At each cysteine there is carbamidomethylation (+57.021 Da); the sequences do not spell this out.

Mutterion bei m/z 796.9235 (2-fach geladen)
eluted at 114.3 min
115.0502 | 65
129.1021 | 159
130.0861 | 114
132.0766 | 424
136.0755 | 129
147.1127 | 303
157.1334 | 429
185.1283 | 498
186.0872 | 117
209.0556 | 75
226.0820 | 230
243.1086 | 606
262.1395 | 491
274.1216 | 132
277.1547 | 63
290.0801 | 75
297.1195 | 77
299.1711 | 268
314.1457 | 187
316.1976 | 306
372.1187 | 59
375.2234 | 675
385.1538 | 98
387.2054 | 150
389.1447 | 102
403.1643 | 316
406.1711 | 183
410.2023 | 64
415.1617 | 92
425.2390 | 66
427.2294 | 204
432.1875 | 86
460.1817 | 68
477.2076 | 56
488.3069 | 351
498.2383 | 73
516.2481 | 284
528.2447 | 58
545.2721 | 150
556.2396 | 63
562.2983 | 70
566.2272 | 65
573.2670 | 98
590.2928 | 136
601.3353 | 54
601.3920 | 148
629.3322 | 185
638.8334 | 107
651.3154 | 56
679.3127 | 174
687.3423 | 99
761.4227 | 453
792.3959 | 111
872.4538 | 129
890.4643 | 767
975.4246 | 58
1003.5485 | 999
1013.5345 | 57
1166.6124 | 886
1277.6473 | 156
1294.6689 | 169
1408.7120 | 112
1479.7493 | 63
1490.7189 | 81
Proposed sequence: LANQYLECLILDK (99%)
Chemical formula: C71H117N17O22S | Calculated monoisotopic mass: 1591.8280 Da | Share of listed intensity explained: 79% | Cleavages seen: 12 of 12 | Source protein: Retinal-specific phospholipid-transporting ATPase ABCA4 (ABCA4, F1MWM0) | Taxon: Bos taurus | Measured neutral mass: 1591.832 Da
Peaks accounted for: {"y8": 1003.5485, "y9": 1166.6124, "y7": 890.4643, "y3": 375.2234, "int NQ": 243.1086, "b2": 185.1283, "y2": 262.1395, "y6": 761.4227, "a2": 157.1334, "y4": 488.3069, "int LEC": 403.1643, "y1": 147.1127, "int LECL": 516.2481, "b3": 299.1711, "b4": 427.2294, "int ANQ": 314.1457, "int NQY": 406.1711, "y10": 1294.6689, "y1-H2O": 129.1021, "y10-NH3": 1277.6473, "int CLI": 387.2054, "y5": 601.3920, "b5": 590.2928, "int CL": 274.1216, "imm. Y": 136.0755, "y7-H2O": 872.4538, "int AN": 186.0872, "y1-NH3": 130.0861, "y11": 1408.7120, "y10-H2O^2+": 638.8334, "int LEC-H2O": 385.1538, "b5-NH3": 573.2670, "int EC": 290.0801, "a5": 562.2983, "int YLEC": 566.2272, "b4-NH3": 410.2023, "y12": 1479.7493, "int YL": 277.1547, "b8-NH3": 975.4246, "int ANQY": 477.2076}

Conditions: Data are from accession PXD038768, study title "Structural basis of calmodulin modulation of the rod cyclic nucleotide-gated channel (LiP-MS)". This sample is of Bos taurus origin. Conditions of this sample: material: rod outer segment membranes. The proteins had been digested by trypsin. Instrument: Orbitrap Exploris 480 (fragmentation by HCD).